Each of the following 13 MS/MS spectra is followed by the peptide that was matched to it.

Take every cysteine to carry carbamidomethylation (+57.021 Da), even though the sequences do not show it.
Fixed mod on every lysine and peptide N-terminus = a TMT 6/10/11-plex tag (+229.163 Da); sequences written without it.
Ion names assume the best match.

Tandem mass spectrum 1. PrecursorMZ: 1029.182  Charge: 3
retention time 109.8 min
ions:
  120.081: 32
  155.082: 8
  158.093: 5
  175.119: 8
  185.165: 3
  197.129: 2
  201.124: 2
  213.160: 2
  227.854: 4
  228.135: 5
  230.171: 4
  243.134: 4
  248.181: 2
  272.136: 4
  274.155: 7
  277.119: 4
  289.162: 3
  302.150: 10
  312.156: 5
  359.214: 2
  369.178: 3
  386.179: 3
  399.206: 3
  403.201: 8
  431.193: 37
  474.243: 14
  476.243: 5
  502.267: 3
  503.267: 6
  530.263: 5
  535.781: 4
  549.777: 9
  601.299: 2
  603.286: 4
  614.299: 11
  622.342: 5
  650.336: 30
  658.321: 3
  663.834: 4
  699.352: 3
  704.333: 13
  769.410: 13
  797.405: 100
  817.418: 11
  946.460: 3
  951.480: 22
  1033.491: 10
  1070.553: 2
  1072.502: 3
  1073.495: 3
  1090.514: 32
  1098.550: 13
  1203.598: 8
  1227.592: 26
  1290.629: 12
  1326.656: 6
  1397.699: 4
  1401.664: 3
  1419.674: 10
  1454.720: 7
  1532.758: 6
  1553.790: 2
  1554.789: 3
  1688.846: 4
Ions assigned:
* 175.119 = y1
* 289.162 = y2
* 403.201 = y3
* 474.243 = y4
* 603.286 = y5
* 302.150 = y5++
* 704.333 = y6
* 817.418 = y7
* 946.460 = y8
* 1033.491 = y9
* 1090.514 = y10
* 1203.598 = y11
* 1290.629 = y12
* 1419.674 = y13
* 1532.758 = y14
* 1688.846 = y16
* 359.214 = b1
* 503.267 = b3
* 650.336 = b4
* 797.405 = b5
* 951.480 = b7
* 1098.550 = b8
* 1227.592 = b9
* 1326.656 = b10
* 1397.699 = b11
* 1454.720 = b12
* 1553.790 = b13
* 158.093 = y1-NH3
* 272.136 = y2-NH3
* 386.179 = y3-NH3
* 1072.502 = y10-H2O
* 1073.495 = y10-NH3
* 1401.664 = y13-H2O
* 622.342 = a4
* 769.410 = a5
* 1070.553 = a8
* 155.082 = int PG
* 185.165 = int VI-CO
* 201.124 = int SL
* 213.160 = int VI
* 228.135 = int VAG
* 243.134 = int IE
* 277.119 = int FE
* 431.193 = int PGFE
* 530.263 = int PGFEV
* 601.299 = int PGFEVA
* 120.081 = imm. F
* 230.171 = intact tag
* 1554.789 = b13 isotope
Sequence: EGSFFPGFEVAGVIESLGSEITEANNR - 99%
Residues whose order the peaks leave open: G2-S3, P6-G7

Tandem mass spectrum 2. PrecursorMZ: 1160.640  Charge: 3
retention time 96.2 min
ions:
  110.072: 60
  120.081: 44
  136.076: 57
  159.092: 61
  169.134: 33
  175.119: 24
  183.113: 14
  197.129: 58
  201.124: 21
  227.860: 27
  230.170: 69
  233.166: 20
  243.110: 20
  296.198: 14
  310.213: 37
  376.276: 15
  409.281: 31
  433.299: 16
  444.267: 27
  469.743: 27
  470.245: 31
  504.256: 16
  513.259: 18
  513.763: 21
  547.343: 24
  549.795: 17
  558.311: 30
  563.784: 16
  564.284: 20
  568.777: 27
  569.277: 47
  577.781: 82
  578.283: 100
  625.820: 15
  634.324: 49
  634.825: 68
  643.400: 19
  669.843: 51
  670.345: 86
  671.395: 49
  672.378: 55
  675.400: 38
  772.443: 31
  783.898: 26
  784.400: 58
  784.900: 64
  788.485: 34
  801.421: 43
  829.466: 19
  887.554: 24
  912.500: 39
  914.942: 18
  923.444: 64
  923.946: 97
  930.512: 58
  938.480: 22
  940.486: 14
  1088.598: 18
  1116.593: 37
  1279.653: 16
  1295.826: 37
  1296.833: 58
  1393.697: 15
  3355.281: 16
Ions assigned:
* 376.276 = y1
* 433.299 = y2
* 547.343 = y3
* 675.400 = y4
* 788.485 = y5
* 887.554 = y6
* 1295.826 = y10
* 444.267 = b2
* 672.378 = b4
* 801.421 = b5
* 938.480 = b6
* 469.743 = b6++
* 513.259 = b7++
* 577.781 = b8++
* 634.324 = b9++
* 669.843 = b10++
* 783.898 = b12++
* 504.256 = b7-H2O++
* 568.777 = b8-H2O++
* 296.198 = int VPV
* 310.213 = int PVL
* 409.281 = int VPVL
* 110.072 = imm. H
* 136.076 = imm. Y
* 230.170 = intact tag
* 470.245 = b6++ isotope
* 513.763 = b7++ isotope
* 578.283 = b8++ isotope
* 634.825 = b9++ isotope
* 1296.833 = y10 isotope
Sequence: VDIDEHSELALDYDVAAVPVLVVLQNGK - 99%
Source protein: GEO01508p1 (Dmel\CG8993, Q9W022); Residues whose order the peaks leave open: V1-D2, I3-D4, L11-D12, Y13-V18, P19-V22

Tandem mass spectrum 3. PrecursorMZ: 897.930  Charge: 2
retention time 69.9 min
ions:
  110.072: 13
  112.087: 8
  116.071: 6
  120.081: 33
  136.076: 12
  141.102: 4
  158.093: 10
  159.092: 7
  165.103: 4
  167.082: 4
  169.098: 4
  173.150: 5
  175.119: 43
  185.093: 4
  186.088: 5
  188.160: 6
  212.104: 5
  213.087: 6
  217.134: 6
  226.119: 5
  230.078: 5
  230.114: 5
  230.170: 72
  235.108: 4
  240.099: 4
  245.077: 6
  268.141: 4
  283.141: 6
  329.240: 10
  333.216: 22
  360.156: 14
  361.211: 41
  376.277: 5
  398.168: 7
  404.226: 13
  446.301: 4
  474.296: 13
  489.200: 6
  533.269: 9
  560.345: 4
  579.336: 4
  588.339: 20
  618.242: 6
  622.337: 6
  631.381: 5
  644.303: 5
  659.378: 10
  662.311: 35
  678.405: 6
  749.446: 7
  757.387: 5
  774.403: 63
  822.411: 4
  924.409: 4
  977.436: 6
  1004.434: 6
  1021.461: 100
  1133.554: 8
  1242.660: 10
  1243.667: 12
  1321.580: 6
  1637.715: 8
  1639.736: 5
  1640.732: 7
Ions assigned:
* 175.119 = y1
* 404.226 = y3
* 533.269 = y4
* 662.311 = y5
* 924.409 = y7
* 1021.461 = y8
* 1321.580 = y11
* 361.211 = b1
* 474.296 = b2
* 588.339 = b3
* 659.378 = b4
* 774.403 = b5
* 1133.554 = b8
* 158.093 = y1-NH3
* 644.303 = y5-H2O
* 1004.434 = y8-NH3
* 333.216 = a1
* 446.301 = a2
* 560.345 = a3
* 631.381 = a4
* 185.093 = int DP-CO
* 186.088 = int NA
* 212.104 = int TQ-H2O
* 213.087 = int DP
* 230.114 = int TQ
* 245.077 = int DE
* 360.156 = int DPF
* 398.168 = int NADP
* 489.200 = int PFDE
* 618.242 = int PFDEE
* 112.087 = imm. R-NH3
* 120.081 = imm. F
* 230.170 = intact tag
Sequence: MLNADPFDEETQR - 99%
Source protein: AT13091p (rngo, Q9VXF9); Residues whose order the peaks leave open: F7-D8, T11-Q12

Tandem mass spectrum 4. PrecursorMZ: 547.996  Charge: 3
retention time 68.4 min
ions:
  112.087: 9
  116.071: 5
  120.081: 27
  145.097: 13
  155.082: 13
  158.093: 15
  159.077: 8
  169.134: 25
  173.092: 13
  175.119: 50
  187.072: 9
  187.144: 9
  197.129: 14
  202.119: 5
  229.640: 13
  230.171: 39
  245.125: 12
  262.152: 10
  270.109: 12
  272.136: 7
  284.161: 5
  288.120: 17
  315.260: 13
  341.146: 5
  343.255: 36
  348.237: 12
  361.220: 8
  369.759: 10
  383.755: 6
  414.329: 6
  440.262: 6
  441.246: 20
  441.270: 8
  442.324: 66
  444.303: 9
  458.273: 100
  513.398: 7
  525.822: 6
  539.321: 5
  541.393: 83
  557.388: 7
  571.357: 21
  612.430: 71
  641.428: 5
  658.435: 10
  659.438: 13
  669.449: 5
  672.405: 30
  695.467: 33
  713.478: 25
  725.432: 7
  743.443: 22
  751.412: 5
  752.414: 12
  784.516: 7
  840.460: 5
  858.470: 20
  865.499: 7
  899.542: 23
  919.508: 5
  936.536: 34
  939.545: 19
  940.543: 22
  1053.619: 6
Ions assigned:
* 175.119 = y1
* 262.152 = y2
* 361.220 = y3
* 458.273 = y4
* 229.640 = y4++
* 571.357 = y5
* 672.405 = y6
* 743.443 = y7
* 858.470 = y8
* 343.255 = b1
* 442.324 = b2
* 541.393 = b3
* 612.430 = b4
* 713.478 = b5
* 784.516 = b6
* 899.542 = b7
* 158.093 = y1-NH3
* 245.125 = y2-NH3
* 440.262 = y4-H2O
* 441.246 = y4-NH3
* 725.432 = y7-H2O
* 840.460 = y8-H2O
* 695.467 = b5-H2O
* 1053.619 = b9-H2O
* 315.260 = a1
* 414.329 = a2
* 513.398 = a3
* 145.097 = int AT-CO
* 155.082 = int AT-H2O
* 159.077 = int AD-CO
* 169.134 = int PV-CO
* 173.092 = int AT
* 187.072 = int AD
* 197.129 = int PV
* 270.109 = int TAD-H2O
* 284.161 = int PVS
* 288.120 = int TAD
* 112.087 = imm. R-NH3
* 230.171 = intact tag
Sequence: LVVATADATLPVSR - 99%
Source protein: AT02348p (UQCR-C2, Q9VV75); Residues whose order the peaks leave open: none

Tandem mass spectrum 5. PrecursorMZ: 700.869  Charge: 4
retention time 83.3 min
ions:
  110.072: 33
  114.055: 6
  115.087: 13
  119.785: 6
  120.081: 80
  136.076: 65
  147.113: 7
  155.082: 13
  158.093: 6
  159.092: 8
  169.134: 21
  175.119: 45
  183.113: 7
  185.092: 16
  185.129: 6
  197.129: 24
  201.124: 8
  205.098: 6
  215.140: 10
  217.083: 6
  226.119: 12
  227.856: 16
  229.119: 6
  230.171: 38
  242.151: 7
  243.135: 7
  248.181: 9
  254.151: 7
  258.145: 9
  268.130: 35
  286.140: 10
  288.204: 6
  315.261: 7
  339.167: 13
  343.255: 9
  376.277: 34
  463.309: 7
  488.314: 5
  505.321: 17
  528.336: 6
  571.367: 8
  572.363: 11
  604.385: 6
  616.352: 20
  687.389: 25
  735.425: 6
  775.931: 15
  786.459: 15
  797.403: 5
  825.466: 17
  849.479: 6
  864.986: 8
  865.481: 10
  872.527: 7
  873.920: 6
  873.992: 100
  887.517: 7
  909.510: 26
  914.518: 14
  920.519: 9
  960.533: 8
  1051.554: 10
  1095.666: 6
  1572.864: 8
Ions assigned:
* 376.277 = y1
* 505.321 = y2
* 604.385 = y3
* 343.255 = b1
* 616.352 = b4
* 687.389 = b5
* 786.459 = b6
* 914.518 = b7
* 315.261 = a1
* 286.140 = int DAV
* 120.081 = imm. F
* 136.076 = imm. Y
* 230.171 = intact tag
Sequence: IASDAVQIFGGNGFNSEYPVEK - 90%
Source protein: Medium-chain specific acyl-CoA dehydrogenase, mitochondrial (Mcad, Q9VSA3); Residues whose order the peaks leave open: A2-D4, I8-P19

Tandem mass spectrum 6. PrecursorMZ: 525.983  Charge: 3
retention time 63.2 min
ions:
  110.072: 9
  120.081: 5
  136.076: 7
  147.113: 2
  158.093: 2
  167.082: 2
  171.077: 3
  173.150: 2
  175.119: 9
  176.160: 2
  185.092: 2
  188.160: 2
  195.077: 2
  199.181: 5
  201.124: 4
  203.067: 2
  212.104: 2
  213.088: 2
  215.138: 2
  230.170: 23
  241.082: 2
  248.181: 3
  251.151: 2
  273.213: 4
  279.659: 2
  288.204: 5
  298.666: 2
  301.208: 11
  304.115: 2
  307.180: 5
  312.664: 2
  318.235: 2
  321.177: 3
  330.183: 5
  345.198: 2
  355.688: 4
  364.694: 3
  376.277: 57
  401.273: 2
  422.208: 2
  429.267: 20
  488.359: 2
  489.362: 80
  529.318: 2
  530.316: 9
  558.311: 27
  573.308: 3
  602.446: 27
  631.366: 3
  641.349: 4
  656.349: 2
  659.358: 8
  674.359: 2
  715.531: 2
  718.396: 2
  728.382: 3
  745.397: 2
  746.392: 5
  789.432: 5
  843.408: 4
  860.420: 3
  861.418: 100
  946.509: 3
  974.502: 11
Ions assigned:
* 376.277 = y1
* 489.362 = y2
* 602.446 = y3
* 715.531 = y4
* 301.208 = b1
* 429.267 = b2
* 558.311 = b3
* 659.358 = b4
* 746.392 = b5
* 861.418 = b6
* 974.502 = b7
* 641.349 = b4-H2O
* 728.382 = b5-H2O
* 843.408 = b6-H2O
* 273.213 = a1
* 401.273 = a2
* 530.316 = a3
* 631.366 = a4
* 718.396 = a5
* 946.509 = a7
* 203.067 = int SD
* 304.115 = int TSD
* 230.170 = intact tag
Sequence: AQETSDIILK - 99%
Source protein: Serine/threonine-protein phosphatase Pgam5, mitochondrial (Pgam5, O46084); Residues whose order the peaks leave open: none

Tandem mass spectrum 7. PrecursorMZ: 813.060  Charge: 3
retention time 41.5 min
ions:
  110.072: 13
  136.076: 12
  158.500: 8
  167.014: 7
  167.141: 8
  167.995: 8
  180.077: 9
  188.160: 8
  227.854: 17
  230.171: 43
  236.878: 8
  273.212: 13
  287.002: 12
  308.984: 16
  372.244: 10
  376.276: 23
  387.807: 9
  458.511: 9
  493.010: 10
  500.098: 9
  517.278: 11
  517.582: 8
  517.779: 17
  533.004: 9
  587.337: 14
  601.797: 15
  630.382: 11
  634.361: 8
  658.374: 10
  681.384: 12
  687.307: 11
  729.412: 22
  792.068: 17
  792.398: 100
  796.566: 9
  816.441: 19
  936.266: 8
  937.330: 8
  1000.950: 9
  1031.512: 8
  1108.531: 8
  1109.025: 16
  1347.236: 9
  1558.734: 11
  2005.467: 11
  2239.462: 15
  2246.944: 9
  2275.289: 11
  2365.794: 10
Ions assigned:
* 376.276 = y1
* 517.278 = y6++
* 372.244 = b2
* 587.337 = b4
* 658.374 = b5
* 729.412 = b6
* 816.441 = b7
* 630.382 = y3-NH3
* 273.212 = a1
* 230.171 = intact tag
Sequence: AAQSAASPM[Oxidation]DNDQEERDK - 90%
Source protein: Caseinolytic protease chaperone subunit, isoform C (ClpX, A0A0B4LID7); Residues whose order the peaks leave open: A1-A2, Q3-S4, P8-D12, Q13-D17

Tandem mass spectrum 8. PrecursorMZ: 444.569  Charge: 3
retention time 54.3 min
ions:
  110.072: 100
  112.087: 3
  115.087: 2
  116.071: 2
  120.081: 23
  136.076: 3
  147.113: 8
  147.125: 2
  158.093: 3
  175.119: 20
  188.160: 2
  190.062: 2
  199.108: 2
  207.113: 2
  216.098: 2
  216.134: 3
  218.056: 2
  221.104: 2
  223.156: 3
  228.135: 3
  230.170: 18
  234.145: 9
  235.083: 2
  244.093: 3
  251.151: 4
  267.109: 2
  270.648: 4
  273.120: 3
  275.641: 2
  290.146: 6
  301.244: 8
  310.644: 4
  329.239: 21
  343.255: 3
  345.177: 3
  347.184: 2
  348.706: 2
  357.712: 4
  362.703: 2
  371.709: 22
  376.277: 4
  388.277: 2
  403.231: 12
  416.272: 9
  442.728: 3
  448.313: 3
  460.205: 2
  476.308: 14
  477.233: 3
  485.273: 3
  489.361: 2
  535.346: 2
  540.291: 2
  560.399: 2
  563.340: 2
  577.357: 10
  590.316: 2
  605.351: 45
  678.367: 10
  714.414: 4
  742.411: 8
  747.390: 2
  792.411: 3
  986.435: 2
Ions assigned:
* 175.119 = y1
* 290.146 = y2
* 403.231 = y3
* 540.291 = y4
* 270.648 = y4++
* 329.239 = b1
* 416.272 = b2
* 563.340 = b3
* 678.367 = b4
* 792.411 = b5
* 158.093 = y1-NH3
* 273.120 = y2-NH3
* 986.435 = y8-NH3
* 301.244 = a1
* 388.277 = a2
* 535.346 = a3
* 223.156 = int HL-CO
* 251.151 = int HL
* 110.072 = imm. H
* 112.087 = imm. R-NH3
* 120.081 = imm. F
* 230.170 = intact tag
Sequence: VSFDNHLDR - 99%
Source protein: Nuclear pore complex protein Nup154 (Nup154, Q9V463); Residues whose order the peaks leave open: none

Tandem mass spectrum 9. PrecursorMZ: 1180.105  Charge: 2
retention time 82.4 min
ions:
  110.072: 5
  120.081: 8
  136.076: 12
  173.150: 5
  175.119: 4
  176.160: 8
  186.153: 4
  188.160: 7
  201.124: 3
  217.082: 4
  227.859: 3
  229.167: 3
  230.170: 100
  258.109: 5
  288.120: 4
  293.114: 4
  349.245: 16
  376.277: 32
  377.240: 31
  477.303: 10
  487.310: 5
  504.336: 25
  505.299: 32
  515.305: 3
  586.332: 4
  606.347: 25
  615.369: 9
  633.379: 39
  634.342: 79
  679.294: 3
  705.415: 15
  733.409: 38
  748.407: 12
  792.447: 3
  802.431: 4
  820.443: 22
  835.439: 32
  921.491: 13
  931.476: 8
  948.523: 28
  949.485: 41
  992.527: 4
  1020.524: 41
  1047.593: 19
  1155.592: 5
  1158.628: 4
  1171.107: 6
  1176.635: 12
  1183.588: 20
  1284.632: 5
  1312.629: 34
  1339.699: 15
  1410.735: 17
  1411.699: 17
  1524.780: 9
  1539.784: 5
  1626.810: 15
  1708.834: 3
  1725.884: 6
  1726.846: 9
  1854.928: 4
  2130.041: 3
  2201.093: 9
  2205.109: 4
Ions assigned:
* 376.277 = y1
* 504.336 = y2
* 633.379 = y3
* 748.407 = y4
* 835.439 = y5
* 948.523 = y6
* 1047.593 = y7
* 1176.635 = y8
* 1339.699 = y9
* 1410.735 = y10
* 1539.784 = y11
* 1626.810 = y12
* 1725.884 = y13
* 1854.928 = y14
* 377.240 = b1
* 505.299 = b2
* 634.342 = b3
* 733.409 = b4
* 820.443 = b5
* 949.485 = b6
* 1020.524 = b7
* 1183.588 = b8
* 1312.629 = b9
* 1411.699 = b10
* 1524.780 = b11
* 1726.846 = b13
* 487.310 = y2-NH3
* 615.369 = y3-H2O
* 1158.628 = y8-H2O
* 802.431 = b5-H2O
* 931.476 = b6-H2O
* 1708.834 = b13-H2O
* 349.245 = a1
* 477.303 = a2
* 606.347 = a3
* 705.415 = a4
* 792.447 = a5
* 921.491 = a6
* 992.527 = a7
* 1155.592 = a8
* 1284.632 = a9
* 1171.107 = precursor-H2O++
* 201.124 = int LS
* 217.082 = int SE
* 258.109 = int QE
* 288.120 = int SEA
* 293.114 = int YE
* 120.081 = imm. F
* 136.076 = imm. Y
* 230.170 = intact tag
Sequence: FQEVSEAYEVLSDEQK - 99%
Residues whose order the peaks leave open: none

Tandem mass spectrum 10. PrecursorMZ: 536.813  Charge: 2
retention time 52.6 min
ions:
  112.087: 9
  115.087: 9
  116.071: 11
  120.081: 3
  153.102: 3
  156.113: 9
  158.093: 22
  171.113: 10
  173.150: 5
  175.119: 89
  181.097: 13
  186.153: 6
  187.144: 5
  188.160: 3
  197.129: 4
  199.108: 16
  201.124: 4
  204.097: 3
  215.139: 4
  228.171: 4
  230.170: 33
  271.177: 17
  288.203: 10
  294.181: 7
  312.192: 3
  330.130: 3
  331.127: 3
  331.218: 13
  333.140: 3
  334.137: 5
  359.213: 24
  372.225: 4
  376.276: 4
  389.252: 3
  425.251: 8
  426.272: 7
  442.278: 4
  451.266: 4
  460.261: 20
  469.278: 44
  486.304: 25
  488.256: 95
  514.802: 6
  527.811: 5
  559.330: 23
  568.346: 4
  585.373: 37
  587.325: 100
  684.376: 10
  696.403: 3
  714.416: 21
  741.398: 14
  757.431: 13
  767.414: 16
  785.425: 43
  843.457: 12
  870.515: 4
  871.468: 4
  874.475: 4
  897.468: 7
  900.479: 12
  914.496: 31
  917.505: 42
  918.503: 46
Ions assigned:
* 175.119 = y1
* 288.203 = y2
* 389.252 = y3
* 486.304 = y4
* 585.373 = y5
* 714.416 = y6
* 359.213 = b1
* 488.256 = b2
* 587.325 = b3
* 684.376 = b4
* 785.425 = b5
* 158.093 = y1-NH3
* 271.177 = y2-NH3
* 372.225 = y3-NH3
* 469.278 = y4-NH3
* 568.346 = y5-NH3
* 696.403 = y6-H2O
* 767.414 = b5-H2O
* 331.218 = a1
* 460.261 = a2
* 559.330 = a3
* 757.431 = a5
* 527.811 = precursor-H2O++
* 171.113 = int PT-CO
* 181.097 = int PT-H2O
* 187.144 = int TI-CO
* 197.129 = int VP
* 199.108 = int PT
* 215.139 = int TI
* 294.181 = int PTI-H2O
* 312.192 = int PTI
* 112.087 = imm. R-NH3
* 230.170 = intact tag
Sequence: EEVPTIR - 99%
Source protein: Protein disulfide-isomerase (Pdi, P54399); Residues whose order the peaks leave open: none

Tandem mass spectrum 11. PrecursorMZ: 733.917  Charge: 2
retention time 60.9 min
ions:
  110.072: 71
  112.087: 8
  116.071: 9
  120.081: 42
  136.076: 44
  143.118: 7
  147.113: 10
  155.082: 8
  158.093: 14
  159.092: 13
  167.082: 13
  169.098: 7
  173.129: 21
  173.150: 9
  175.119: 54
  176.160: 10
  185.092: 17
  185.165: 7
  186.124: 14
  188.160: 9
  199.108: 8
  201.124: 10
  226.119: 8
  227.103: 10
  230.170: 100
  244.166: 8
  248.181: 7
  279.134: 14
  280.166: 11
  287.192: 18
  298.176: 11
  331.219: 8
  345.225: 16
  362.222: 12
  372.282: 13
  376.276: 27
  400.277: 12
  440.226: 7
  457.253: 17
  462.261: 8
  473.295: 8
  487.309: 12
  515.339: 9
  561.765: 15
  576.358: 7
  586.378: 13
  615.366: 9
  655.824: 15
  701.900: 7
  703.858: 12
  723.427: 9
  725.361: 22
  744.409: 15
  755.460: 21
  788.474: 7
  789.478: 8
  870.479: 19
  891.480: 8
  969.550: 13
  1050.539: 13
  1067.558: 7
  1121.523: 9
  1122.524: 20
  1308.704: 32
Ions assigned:
* 376.276 = y1
* 576.358 = y3
* 723.427 = y4
* 1067.558 = y7
* 287.192 = b1
* 400.277 = b2
* 487.309 = b3
* 615.366 = b4
* 744.409 = b5
* 891.480 = b6
* 1050.539 = y7-NH3
* 372.282 = a2
* 120.081 = imm. F
* 230.170 = intact tag
Sequence: GISQEFAEK - 99%
Residues whose order the peaks leave open: A7-E8

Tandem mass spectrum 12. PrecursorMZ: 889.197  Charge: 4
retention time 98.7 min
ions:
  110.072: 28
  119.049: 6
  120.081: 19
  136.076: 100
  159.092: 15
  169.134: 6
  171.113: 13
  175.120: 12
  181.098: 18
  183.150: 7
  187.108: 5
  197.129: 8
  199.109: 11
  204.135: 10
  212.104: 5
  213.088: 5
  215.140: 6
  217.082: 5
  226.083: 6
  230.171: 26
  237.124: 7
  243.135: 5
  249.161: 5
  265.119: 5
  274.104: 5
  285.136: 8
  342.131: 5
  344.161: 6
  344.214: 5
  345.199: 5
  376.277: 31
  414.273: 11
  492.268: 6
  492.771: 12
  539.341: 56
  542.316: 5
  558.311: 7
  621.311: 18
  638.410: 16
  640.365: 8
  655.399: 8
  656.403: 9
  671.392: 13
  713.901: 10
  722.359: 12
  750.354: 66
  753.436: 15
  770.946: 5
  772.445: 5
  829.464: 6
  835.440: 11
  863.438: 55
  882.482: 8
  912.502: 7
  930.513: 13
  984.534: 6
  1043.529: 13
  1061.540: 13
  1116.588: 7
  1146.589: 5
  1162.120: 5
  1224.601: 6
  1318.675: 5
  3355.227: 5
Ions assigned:
* 376.277 = y1
* 539.341 = y2
* 638.410 = y3
* 753.436 = y4
* 882.482 = y5
* 1146.589 = y7
* 1318.675 = y9
* 345.199 = b1
* 492.268 = b2
* 621.311 = b3
* 750.354 = b4
* 863.438 = b5
* 1061.540 = b7
* 1224.601 = b8
* 1043.529 = b7-H2O
* 722.359 = a4
* 835.440 = a5
* 171.113 = int GL
* 181.098 = int PT-H2O
* 197.129 = int IT-H2O
* 199.109 = int PT
* 215.140 = int IT
* 217.082 = int TD
* 237.124 = int TY-CO
* 243.135 = int EL
* 265.119 = int TY
* 274.104 = int TDG
* 285.136 = int HF
* 110.072 = imm. H
* 120.081 = imm. F
* 136.076 = imm. Y
* 230.171 = intact tag
Sequence: DFEELPTYITDGLEVHFATTYEDVYK - 99%
Source protein: Lon protease homolog, mitochondrial (Lon, Q7KUT2); Residues whose order the peaks leave open: P6-T7, I9-F17, A18-T19, T20-Y21

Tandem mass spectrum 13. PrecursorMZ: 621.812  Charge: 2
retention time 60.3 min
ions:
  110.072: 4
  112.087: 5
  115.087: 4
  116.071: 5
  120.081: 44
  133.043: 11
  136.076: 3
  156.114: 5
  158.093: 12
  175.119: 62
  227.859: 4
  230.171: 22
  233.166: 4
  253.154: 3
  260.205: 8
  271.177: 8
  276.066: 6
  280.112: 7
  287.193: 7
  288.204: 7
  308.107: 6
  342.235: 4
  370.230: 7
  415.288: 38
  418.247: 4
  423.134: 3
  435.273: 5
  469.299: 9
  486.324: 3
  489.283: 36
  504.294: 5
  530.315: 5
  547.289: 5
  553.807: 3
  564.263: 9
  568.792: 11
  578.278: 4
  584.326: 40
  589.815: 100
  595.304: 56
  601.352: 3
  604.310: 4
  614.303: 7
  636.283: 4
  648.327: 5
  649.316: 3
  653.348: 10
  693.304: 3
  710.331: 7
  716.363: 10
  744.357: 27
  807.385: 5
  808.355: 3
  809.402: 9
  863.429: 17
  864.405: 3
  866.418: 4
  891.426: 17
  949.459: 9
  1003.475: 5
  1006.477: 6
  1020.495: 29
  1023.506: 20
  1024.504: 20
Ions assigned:
* 175.119 = y1
* 288.204 = y2
* 435.273 = y3
* 595.304 = y4
* 710.331 = y5
* 809.402 = y6
* 287.193 = b1
* 648.327 = b4
* 808.355 = b5
* 158.093 = y1-NH3
* 271.177 = y2-NH3
* 418.247 = y3-NH3
* 578.278 = y4-NH3
* 693.304 = y5-NH3
* 370.230 = b2-CH4SO
* 469.299 = b3-CH4SO
* 584.326 = b4-CH4SO
* 744.357 = b5-CH4SO
* 891.426 = b6-CH4SO
* 589.815 = precursor-CH4SO++
* 423.134 = int DCF
* 112.087 = imm. R-NH3
* 120.081 = imm. F
* 133.043 = imm. C(cam)
* 230.171 = intact tag
Sequence: GM[Oxidation]VDCFIR - 99%
Source protein: ADP,ATP carrier protein (sesB, Q26365); Residues whose order the peaks leave open: none

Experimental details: The biological source of the sample is Drosophila melanogaster. EdU pulse (about 10 min) or thymidine chase (30 min), formaldehyde fixation, click biotinylation, streptavidin capture; trypsin digestion, TMT10plex labelling, MudPIT LC-MS/MS on Exploris 480 (embryos) or Q Exactive HF (S2 cells), Proteome Discoverer search results. The sample: extract: iPOND streptavidin pull-down of EdU-labelled nascent chromatin; multiplexed conditions: EdU pulse and thymidine chase replicates. The proteins underwent trypsin digestion. Fragmented by HCD.